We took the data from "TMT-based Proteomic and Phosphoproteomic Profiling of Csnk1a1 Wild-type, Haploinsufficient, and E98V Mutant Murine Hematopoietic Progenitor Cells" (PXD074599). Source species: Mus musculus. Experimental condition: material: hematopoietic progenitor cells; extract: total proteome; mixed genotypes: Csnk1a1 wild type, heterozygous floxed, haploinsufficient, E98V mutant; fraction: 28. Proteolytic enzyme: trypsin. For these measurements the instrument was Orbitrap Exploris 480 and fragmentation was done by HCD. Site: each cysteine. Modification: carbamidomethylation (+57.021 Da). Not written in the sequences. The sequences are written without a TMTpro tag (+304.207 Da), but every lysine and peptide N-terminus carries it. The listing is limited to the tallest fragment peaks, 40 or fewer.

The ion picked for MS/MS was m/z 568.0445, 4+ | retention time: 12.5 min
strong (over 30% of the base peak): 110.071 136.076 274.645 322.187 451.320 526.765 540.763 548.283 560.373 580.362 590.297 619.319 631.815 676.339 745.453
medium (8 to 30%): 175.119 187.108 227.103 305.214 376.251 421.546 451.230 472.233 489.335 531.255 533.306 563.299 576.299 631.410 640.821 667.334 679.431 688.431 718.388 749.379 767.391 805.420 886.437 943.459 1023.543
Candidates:
1. EEWHGHVTALSVAPEFR (strong)
Modified residues: only the fixed ones
Chemical formula: C97[13C]7H154N26[15N]2O29
Calculated monoisotopic mass: 2268.1612 Da
Precursor error: -5.4 ppm
Intensity explained: 59%
Backbone bonds with an ion: 15 of 16
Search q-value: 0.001
Precursor neutral mass: 2268.149 Da
Residues whose order the peaks leave open: E1-E2
Identified fragments: 110.07: imm H, 175.12: y1, 187.11: SV internal, 227.10: PE internal, 274.65: y4^2, 305.21: whole tag, 322.19: y2, 451.23: y3, 472.23: b5^2, 531.26: y4-17, 540.76: b6^2, 548.28: y4, 563.30: b2, 590.30: b7^2, 619.32: y5, 631.82: b8-18^2, 640.82: b8^2, 667.33: b9-18^2, 676.34: b9^2, 718.39: y6, 749.38: b3, 767.39: b11-18^2, 805.42: y7, 886.44: b4, 943.46: b5